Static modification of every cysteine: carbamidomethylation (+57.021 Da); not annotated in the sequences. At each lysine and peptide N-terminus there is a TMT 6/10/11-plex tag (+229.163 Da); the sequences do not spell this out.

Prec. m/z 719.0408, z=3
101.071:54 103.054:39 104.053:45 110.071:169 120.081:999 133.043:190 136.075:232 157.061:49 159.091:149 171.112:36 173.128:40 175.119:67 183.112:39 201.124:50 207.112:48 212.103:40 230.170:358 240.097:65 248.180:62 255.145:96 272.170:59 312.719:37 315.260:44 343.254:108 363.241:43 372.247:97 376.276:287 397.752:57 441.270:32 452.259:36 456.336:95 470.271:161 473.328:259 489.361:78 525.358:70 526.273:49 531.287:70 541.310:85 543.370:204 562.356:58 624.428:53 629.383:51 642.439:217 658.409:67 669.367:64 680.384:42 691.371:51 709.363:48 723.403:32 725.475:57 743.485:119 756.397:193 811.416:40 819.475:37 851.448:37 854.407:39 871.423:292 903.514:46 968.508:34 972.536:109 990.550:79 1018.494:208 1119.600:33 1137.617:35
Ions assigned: y1 = 175.119 | y2 = 272.170 | y4 = 470.271 | y5 = 541.310 | y6 = 669.367 | y7 = 756.397 | y8 = 871.423 | y9 = 1018.494 | b1 = 343.254 | b2 = 456.336 | b3 = 543.370 | b4 = 642.439 | b5 = 743.485 | b6 = 903.514 | b7 = 990.550 | b8 = 1137.617 | y2-NH3 = 255.145 | y4-H2O = 452.259 | y8-NH3 = 854.407 | b3-H2O = 525.358 | b4-H2O = 624.428 | b5-H2O = 725.475 | b7-H2O = 972.536 | b8-H2O = 1119.600 | a1 = 315.260 | internal IS-CO = 173.128 | internal IS-H2O = 183.112 | internal IS = 201.124 | imm Q = 101.071 | imm F = 120.081 | imm C(cam) = 133.043 | cleaved tag = 230.170
Possible identities:
1. IISVTCSFFN[Deamidated]SQAPTPR, probability 0.99
Modifications: deamidation on N10
Molecular formula: C93[13C]4H152N23[15N]O29S
Error: +1.1 ppm
Bond coverage: 15 of 16
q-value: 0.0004
Protein match: Fetuin-B (FETUB, Q58D62)
Location: 252-268
Species: Bos taurus
Precursor neutral mass: 2154.101 Da

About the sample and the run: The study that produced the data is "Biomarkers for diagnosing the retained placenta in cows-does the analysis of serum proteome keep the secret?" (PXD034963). organism=Bos taurus. Serum proteins (35 µg) reduced with DTT, alkylated with iodoacetamide, acetone-precipitated, trypsin-digested, TMT sixplex labelled with pooled internal standard; nanoLC on C18 50 cm column, 120 min gradient, Q Exactive DDA. Peptides were generated by digestion with trypsin. Mass spectrometer: Q Exactive.